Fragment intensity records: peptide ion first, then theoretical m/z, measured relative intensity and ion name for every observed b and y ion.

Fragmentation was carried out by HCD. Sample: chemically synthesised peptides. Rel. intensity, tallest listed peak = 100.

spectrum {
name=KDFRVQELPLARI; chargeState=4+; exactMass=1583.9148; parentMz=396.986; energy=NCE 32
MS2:
  132.102 2.7 = y1+
  180.124 0.5 = y3++
  244.129 4.2 = b2+
  274.153 3.0 = b4++
  285.192 27.6 = y5++
  288.203 4.9 = y2+
  301.828 0.3 = b7+++
  323.687 5.5 = b5++
  359.240 100.0 = y3+
  387.716 26.1 = b6++
  391.198 0.4 = b3+
  452.238 72.4 = b7++
  472.324 54.8 = y4+
  485.281 0.4 = b12+++
  486.281 6.5 = y12+++
  508.780 28.4 = b8++
  547.299 2.5 = b4+
  557.306 2.0 = b9++
  569.377 58.9 = y5+
  774.426 4.9 = b6+
  903.468 9.1 = b7+
  1016.552 0.5 = b8+
}

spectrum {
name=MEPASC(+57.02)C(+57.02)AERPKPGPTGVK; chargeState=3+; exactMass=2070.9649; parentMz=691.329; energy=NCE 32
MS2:
  147.113 2.9 = y1+
  261.090 17.3 = b2+
  518.817 2.1 = y10++
  655.377 9.0 = y7+
  698.872 3.3 = y13++
  778.887 9.6 = y14++
  822.403 34.8 = y15++
  857.922 32.6 = y16++
  880.525 2.2 = y9+
  906.448 100.0 = y17++
  970.969 4.4 = y18++
  1036.626 2.7 = y10+
}

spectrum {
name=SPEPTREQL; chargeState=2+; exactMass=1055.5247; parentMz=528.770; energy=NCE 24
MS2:
  132.102 3.7 = y1+
  185.092 25.3 = b2+
  260.160 1.6 = y2+
  314.135 44.4 = b3+
  372.206 9.2 = y6++
  389.203 0.8 = y3+
  399.193 0.6 = b7++
  411.187 0.8 = b4+
  436.727 5.3 = y7++
  463.222 24.3 = b8++
  485.254 36.7 = y8++
  512.235 0.8 = b5+
  545.304 2.4 = y4+
  646.352 2.9 = y5+
  668.336 2.1 = b6+
  743.405 100.0 = y6+
  797.379 2.5 = b7+
  872.447 24.7 = y7+
  925.437 2.9 = b8+
  969.500 1.0 = y8+
}

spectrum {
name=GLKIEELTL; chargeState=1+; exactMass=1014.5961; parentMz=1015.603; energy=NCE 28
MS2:
  299.208 13.0 = b3+
  412.292 49.1 = b4+
  541.334 42.1 = b5+
  670.377 65.3 = b6+
  717.403 4.4 = y6+
  783.461 100.0 = b7+
  845.498 13.0 = y7+
  884.509 67.3 = b8+
}

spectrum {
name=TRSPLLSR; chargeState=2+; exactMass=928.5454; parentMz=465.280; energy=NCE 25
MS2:
  175.119 56.6 = y1+
  258.156 33.8 = b2+
  262.151 8.1 = y2+
  293.190 4.9 = y5++
  345.188 21.2 = b3+
  375.235 7.6 = y3+
  414.756 16.6 = y7++
  555.325 26.8 = b5+
  585.372 53.5 = y5+
  668.409 42.5 = b6+
  672.404 100.0 = y6+
  755.441 46.8 = b7+
}

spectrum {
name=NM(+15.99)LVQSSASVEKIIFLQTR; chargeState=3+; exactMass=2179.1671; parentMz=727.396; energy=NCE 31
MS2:
  175.119 13.0 = y1+
  262.086 100.0 = b2+
  276.167 3.7 = y2+
  375.170 40.1 = b3+
  404.225 7.7 = y3+
  474.238 12.3 = b4+
  509.824 4.1 = y8++
  517.309 11.0 = y4+
  574.345 1.6 = y9++
  602.297 2.0 = b5+
  623.880 1.4 = y10++
  645.822 1.8 = b12++
  664.378 29.6 = y5+
  667.396 5.0 = y11++
  702.914 5.2 = y12++
  746.430 13.8 = y13++
  776.361 1.8 = b7+
  777.462 37.7 = y6+
  789.946 43.0 = y14++
  853.975 63.9 = y15++
  890.546 27.5 = y7+
  903.510 70.2 = y16++
  960.052 52.1 = y17++
  1018.641 11.3 = y8+
  1147.683 20.2 = y9+
  1246.752 4.5 = y10+
  1333.784 8.8 = y11+
  1404.821 5.0 = y12+
  1491.853 4.0 = y13+
  1578.885 5.5 = y14+
}